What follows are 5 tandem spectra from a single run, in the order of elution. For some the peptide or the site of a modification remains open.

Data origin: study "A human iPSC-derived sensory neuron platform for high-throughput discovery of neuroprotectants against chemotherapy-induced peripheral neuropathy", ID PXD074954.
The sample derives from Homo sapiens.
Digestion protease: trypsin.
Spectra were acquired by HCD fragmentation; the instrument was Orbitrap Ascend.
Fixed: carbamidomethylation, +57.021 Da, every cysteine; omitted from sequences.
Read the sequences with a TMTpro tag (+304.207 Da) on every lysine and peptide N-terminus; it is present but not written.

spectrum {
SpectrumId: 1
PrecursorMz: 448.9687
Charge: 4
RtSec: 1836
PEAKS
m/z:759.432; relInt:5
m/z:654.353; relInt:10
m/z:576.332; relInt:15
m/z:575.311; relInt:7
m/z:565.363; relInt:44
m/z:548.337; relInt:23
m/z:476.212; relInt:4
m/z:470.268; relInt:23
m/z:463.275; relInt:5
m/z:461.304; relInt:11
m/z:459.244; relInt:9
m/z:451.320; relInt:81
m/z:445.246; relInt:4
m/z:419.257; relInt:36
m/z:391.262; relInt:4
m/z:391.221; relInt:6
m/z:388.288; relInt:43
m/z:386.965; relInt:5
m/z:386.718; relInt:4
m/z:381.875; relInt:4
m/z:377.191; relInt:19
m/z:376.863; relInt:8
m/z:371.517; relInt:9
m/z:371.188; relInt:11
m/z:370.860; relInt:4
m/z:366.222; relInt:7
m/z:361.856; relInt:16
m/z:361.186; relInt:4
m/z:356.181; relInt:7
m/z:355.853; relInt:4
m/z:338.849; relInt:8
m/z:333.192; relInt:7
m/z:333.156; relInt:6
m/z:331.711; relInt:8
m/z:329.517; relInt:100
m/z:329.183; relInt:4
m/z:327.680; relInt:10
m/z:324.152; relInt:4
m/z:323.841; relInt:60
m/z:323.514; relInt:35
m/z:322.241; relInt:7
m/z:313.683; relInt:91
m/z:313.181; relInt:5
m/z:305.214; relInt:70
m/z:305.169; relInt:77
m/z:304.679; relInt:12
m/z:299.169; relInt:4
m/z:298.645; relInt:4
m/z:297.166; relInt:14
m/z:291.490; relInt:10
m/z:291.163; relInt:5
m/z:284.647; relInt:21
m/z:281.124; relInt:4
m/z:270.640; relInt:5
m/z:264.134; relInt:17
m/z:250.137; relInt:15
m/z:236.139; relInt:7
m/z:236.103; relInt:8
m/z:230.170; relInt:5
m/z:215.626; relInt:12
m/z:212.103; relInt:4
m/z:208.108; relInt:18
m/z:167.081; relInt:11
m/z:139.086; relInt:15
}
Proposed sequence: NSS[Phospho]PPPS[Phospho]PNK (prob. 0.85) / NS[Phospho]SPPPS[Phospho]PNK (prob. 0.10)
Positional isomers that this scan does not fully resolve.
What each peak is for the first candidate:
- 305.214: intact tag
- 331.711: y3++
- 366.222: y4-H3PO4++
- 391.262: a1
- 419.257: b1
- 451.320: y1
- 463.275: y6-H3PO4++
- 548.337: y2-NH3
- 565.363: y2
- 575.311: b3-H3PO4

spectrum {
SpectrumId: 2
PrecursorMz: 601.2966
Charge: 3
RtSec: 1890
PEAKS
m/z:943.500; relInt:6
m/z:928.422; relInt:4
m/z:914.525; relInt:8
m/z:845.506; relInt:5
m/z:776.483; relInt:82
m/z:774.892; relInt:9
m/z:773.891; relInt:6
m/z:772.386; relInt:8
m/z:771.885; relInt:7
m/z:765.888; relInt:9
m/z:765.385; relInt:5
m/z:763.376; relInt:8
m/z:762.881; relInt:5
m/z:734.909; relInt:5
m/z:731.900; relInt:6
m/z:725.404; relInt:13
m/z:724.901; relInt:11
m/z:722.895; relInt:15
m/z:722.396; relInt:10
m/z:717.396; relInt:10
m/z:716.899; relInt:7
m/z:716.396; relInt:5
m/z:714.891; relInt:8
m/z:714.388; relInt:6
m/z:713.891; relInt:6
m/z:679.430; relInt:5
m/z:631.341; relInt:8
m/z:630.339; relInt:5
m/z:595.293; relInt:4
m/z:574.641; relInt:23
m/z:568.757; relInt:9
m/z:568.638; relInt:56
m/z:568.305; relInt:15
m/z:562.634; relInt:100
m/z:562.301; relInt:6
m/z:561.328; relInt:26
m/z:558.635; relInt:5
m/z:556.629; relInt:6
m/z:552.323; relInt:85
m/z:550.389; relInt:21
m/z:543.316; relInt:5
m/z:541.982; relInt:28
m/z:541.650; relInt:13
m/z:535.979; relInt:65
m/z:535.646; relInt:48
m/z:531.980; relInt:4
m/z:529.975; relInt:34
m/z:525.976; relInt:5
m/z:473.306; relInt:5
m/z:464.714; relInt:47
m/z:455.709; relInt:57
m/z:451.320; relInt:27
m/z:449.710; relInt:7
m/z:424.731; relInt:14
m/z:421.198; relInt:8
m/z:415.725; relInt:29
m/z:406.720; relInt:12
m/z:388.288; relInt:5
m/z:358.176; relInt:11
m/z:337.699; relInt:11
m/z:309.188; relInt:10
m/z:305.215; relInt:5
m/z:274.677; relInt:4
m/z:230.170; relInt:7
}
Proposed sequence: SRS[Phospho]GSS[Phospho]PEVK (prob. 0.40) / SRS[Phospho]GS[Phospho]SPEVK (prob. 0.40) / S[Phospho]RSGSS[Phospho]PEVK (prob. 0.10) / S[Phospho]RSGS[Phospho]SPEVK (prob. 0.05)
Positional isomers that this scan does not fully resolve.
What each peak is for the first candidate:
- 274.677: b2++
- 305.215: intact tag
- 309.188: b3-H3PO4++
- 337.699: b4-H3PO4++
- 358.176: b3++
- 421.198: b5-H2O++
- 451.320: y1
- 464.714: b6-H3PO4++
- 550.389: y2
- 568.638: parent-H3PO4+++
- 595.293: parent-H2O+++
- 679.430: y3
- 776.483: y4
- 845.506: y5-H3PO4
- 928.422: b6-H3PO4

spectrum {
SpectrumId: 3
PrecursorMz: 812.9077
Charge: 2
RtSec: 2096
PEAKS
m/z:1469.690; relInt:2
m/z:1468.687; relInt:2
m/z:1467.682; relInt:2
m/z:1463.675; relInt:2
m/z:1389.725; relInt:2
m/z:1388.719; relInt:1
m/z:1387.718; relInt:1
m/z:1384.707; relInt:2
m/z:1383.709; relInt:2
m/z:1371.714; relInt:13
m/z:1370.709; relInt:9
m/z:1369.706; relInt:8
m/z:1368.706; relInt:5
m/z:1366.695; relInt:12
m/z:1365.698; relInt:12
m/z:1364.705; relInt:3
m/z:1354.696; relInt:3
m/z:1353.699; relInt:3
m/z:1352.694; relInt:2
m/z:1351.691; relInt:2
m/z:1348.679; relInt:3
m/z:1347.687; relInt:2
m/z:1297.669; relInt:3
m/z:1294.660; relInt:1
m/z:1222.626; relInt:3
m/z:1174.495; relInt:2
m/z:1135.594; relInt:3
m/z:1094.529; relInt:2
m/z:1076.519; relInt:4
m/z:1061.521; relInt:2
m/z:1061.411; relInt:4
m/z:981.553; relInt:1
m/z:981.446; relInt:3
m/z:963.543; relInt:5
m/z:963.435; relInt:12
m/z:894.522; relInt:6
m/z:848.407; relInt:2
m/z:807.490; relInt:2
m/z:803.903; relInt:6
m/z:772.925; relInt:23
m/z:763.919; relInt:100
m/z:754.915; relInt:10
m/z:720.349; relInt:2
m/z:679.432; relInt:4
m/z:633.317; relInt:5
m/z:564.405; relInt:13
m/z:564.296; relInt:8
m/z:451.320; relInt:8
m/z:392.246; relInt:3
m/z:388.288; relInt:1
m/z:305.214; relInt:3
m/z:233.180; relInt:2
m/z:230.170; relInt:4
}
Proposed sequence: SGDS[Phospho]SQDLK (prob. 0.98)
What each peak is:
- 305.214: intact tag
- 392.246: b1
- 451.320: y1
- 564.296: b3
- 564.405: y2
- 633.317: b4-H3PO4
- 679.432: y3
- 720.349: b5-H3PO4
- 763.919: parent-H3PO4++
- 803.903: parent-H2O++
- 807.490: y4
- 848.407: b6-H3PO4
- 894.522: y5
- 963.435: b7-H3PO4
- 963.543: y6-H3PO4
- 1061.411: b7
- 1061.521: y6
- 1076.519: b8-H3PO4
- 1135.594: y8-H3PO4
- 1174.495: b8

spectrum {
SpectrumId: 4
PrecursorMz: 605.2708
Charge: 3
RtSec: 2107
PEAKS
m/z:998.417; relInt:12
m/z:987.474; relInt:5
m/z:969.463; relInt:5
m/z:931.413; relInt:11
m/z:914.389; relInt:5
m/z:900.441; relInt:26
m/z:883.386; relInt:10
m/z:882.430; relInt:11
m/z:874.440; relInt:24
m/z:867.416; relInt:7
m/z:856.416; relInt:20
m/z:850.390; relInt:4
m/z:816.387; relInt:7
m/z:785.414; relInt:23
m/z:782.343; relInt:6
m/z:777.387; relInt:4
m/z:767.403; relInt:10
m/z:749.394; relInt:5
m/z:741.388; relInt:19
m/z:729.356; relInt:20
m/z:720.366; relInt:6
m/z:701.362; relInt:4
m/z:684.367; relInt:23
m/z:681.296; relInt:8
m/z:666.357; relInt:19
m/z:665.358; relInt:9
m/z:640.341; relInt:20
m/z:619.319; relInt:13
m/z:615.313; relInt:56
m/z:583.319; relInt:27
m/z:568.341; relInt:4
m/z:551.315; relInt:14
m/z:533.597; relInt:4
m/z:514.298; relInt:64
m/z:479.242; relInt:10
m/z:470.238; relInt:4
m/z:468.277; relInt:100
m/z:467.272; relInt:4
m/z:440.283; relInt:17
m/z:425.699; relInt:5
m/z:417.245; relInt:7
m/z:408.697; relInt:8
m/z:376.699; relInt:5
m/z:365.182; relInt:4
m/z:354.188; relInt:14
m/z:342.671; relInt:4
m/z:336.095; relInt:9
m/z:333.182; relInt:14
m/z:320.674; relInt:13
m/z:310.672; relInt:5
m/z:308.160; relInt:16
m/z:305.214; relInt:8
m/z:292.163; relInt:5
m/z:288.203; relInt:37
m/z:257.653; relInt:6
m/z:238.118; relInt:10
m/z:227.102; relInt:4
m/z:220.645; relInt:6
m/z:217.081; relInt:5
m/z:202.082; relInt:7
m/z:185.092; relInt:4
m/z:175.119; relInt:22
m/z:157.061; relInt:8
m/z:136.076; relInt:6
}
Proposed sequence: YM[Oxidation]NSDTTS[Phospho]PELR (prob. 0.99)
What each peak is:
- 136.076: Imm-Y
- 175.119: y1
- 202.082: internal NS
- 217.081: internal DT
- 227.102: internal PE
- 257.653: y4++
- 288.203: y2
- 292.163: y5-H3PO4++
- 305.214: intact tag
- 417.245: y3
- 440.283: a1
- 468.277: b1
- 514.298: y4
- 551.315: b2-CH4SO
- 583.319: y5-H3PO4
- 615.313: b2
- 665.358: b3-CH4SO
- 681.296: y5
- 684.367: y6-H3PO4
- 701.362: a3
- 729.356: b3
- 782.343: y6
- 785.414: y7-H3PO4
- 816.387: b4
- 867.416: b5-CH4SO
- 883.386: y7
- 900.441: y8-H3PO4
- 914.389: b5-NH3
- 931.413: b5
- 987.474: y9-H3PO4
- 998.417: y8

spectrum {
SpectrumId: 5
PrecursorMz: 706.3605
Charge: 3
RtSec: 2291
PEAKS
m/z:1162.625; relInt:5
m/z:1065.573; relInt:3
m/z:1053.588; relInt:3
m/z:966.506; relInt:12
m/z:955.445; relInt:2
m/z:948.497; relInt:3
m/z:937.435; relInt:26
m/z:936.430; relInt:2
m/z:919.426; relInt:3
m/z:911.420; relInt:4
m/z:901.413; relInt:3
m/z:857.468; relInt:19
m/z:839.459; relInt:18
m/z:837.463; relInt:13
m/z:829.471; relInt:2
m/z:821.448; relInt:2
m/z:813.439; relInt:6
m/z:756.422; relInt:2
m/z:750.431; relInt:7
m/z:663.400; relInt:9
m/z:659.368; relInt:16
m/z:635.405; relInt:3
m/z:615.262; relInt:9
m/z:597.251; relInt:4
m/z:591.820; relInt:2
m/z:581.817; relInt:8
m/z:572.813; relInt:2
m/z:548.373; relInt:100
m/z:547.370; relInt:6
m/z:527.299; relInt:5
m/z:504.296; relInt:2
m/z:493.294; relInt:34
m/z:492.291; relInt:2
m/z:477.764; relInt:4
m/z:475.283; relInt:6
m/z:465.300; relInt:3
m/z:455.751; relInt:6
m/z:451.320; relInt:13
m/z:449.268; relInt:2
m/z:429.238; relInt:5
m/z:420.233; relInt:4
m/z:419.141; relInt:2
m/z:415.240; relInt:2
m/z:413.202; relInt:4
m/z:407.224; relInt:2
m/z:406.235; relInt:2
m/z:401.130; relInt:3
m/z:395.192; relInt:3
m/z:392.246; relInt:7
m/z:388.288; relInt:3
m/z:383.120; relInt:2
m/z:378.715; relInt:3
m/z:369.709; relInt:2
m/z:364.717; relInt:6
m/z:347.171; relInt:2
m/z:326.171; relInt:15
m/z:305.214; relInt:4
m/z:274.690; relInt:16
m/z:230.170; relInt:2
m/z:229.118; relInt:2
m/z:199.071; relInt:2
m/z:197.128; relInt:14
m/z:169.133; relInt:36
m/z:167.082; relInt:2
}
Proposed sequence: STPS[Phospho]PTPVESSDPK (prob. 0.98)
What each peak is:
- 169.133: internal PV-CO
- 197.128: internal PV
- 229.118: internal VE
- 274.690: y2++
- 305.214: intact tag
- 326.171: internal PVE
- 392.246: b1
- 413.202: internal PVES
- 419.141: internal ESSD
- 451.320: y1
- 465.300: a2
- 475.283: b2-H2O
- 493.294: b2
- 548.373: y2
- 572.813: y8-H2O++
- 581.817: y8++
- 615.262: internal PVESSD
- 659.368: b4-H3PO4
- 663.400: y3
- 750.431: y4
- 756.422: b5-H3PO4
- 837.463: y5
- 857.468: b6-H3PO4
- 937.435: b6-H2O
- 948.497: y6-H2O
- 955.445: b6
- 966.506: y6
- 1053.588: b8-H3PO4
- 1065.573: y7
- 1162.625: y8